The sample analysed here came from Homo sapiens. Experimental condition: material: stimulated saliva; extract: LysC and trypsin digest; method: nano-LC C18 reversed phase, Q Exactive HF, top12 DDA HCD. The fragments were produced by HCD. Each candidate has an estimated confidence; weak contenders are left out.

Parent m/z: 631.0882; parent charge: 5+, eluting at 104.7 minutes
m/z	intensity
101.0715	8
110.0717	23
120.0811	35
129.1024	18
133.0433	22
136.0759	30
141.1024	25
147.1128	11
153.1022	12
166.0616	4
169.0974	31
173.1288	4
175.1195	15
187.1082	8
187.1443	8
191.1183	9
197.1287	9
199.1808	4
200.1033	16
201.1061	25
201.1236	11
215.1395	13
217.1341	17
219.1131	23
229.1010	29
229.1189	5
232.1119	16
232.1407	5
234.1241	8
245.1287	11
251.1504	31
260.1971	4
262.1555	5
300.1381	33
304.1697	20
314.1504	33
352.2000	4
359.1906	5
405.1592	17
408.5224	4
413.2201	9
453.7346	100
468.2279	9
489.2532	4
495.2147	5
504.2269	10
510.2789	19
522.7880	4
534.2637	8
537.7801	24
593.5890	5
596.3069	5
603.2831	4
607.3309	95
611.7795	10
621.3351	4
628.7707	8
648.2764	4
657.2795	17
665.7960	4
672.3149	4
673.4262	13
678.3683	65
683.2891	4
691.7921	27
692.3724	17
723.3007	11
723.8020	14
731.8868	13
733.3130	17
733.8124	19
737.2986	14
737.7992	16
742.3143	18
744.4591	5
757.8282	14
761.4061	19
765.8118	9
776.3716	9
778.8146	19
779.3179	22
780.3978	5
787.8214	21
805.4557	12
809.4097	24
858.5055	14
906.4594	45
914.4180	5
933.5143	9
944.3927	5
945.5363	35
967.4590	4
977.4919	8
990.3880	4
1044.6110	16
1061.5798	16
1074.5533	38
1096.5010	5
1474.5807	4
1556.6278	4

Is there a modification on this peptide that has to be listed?
Yes, report carbamidomethylation on C10, carbamidomethylation on C12 and carbamidomethylation on C16.

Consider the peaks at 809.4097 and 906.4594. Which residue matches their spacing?
The interval measures 97.0497 and matches proline (P), residue mass 97.0528.

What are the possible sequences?
LHTYTHVDEC(+57.02)GC(+57.02)TPFC(+57.02)VPAPMAPPHTR
Estimated probability: 99%
Other possibilities: nothing close

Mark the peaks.
175.1195 [y1], 510.2789 [y4], 607.3309 [y5], 304.1697 [y5²⁺], 678.3683 [y6], 809.4097 [y7], 906.4594 [y8], 453.7346 [y8²⁺], 977.4919 [y9], 489.2532 [y9²⁺], 1074.5533 [y10], 537.7801 [y10²⁺], 251.1504 [b2], 352.2000 [b3], 967.4590 [b8], 1096.5010 [b9], 628.7707 [b10²⁺], 657.2795 [b11²⁺], 737.2986 [b12²⁺], 787.8214 [b13²⁺], 648.2764 [b11-H2O²⁺], 1556.6278 [b13-H2O], 778.8146 [b13-H2O²⁺], 141.1024 [int. PA-CO], 169.0974 [int. PA], 197.1287 [int. VP], 201.1061 [int. PM-CO], 217.1341 [int. PF-CO], 229.1010 [int. PM], 245.1287 [int. PF], 300.1381 [int. APM], 405.1592 [int. PFC(+57.02)], 468.2279 [int. PAPMA], 504.2269 [int. PFC(+57.02)V], 672.3149 [int. PFC(+57.02)VPA], 110.0717 [Imm-H], 120.0811 [Imm-F], 133.0433 [Imm-C(cam)], 136.0759 [Imm-Y], 737.7992 [b12²⁺ isotope], 779.3179 [b13-H2O²⁺ isotope]